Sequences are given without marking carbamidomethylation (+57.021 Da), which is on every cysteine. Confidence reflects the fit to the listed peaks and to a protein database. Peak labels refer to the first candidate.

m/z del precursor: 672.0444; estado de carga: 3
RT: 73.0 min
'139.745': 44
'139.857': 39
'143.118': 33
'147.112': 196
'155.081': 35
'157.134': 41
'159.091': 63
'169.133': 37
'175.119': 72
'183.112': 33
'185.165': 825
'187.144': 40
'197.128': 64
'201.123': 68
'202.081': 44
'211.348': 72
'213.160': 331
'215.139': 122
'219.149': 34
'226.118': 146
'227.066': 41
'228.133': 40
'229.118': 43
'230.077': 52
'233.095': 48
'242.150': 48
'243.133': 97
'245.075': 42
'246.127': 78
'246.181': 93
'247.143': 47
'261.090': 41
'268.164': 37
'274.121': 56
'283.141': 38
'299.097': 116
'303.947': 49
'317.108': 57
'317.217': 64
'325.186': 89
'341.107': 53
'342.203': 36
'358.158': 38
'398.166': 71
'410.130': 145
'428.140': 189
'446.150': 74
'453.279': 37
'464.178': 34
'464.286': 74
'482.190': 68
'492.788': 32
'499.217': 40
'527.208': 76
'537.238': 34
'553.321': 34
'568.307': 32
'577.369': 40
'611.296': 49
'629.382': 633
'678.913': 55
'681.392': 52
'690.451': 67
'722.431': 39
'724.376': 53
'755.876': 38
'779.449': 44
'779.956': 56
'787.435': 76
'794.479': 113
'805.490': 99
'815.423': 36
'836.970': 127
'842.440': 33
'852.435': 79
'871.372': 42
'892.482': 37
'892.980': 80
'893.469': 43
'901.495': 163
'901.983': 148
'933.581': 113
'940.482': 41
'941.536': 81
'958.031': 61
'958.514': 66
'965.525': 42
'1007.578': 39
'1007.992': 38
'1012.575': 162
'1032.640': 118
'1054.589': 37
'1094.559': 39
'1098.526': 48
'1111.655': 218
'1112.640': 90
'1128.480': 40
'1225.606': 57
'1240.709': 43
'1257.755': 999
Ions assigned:
147.112	y1
246.181	y2
317.217	y3
464.286	y4
577.369	y5
690.451	y6
805.490	y7
933.581	y8
1032.640	y9
1257.755	y11
629.382	y11^2+
678.913	y12^2+
722.431	y13^2+
779.449	y14^2+
836.970	y15^2+
901.495	y16^2+
958.031	y17^2+
213.160	b2
342.203	b3
1240.709	y11-17
892.482	y16-18^2+
892.980	y16-17^2+
185.165	a2
169.133	int VP-28
197.128	int VP
201.123	int DI-28
202.081	int NS
215.139	int LE-28
226.118	int PQ
227.066	int ED-18
228.133	int QV
229.118	int DI
230.077	int DN
243.133	int LE
245.075	int ED
299.097	int DNS-18
317.108	int DNS
325.186	int VPQ
358.158	int LED
446.150	int EDNS
453.279	int PQVK
568.307	int PQVKD
681.392	int PQVKDI
779.956	y14^2+ 13C
Ranking:
* VLEDNSVPQVKDIIFAVK, probability 0.99
Elemental formula: C92H152N22O28; Monoisotopic mass: 2013.1146 Da; Intensity explained: 62%; From protein: Pyruvate dehydrogenase E1 component subunit beta, mitochondrial (Pdhb, Q9D051)

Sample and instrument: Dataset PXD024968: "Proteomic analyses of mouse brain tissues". Species: Mus musculus. Peptides were generated by digestion with trypsin. These are HCD spectra acquired on Q Exactive HF.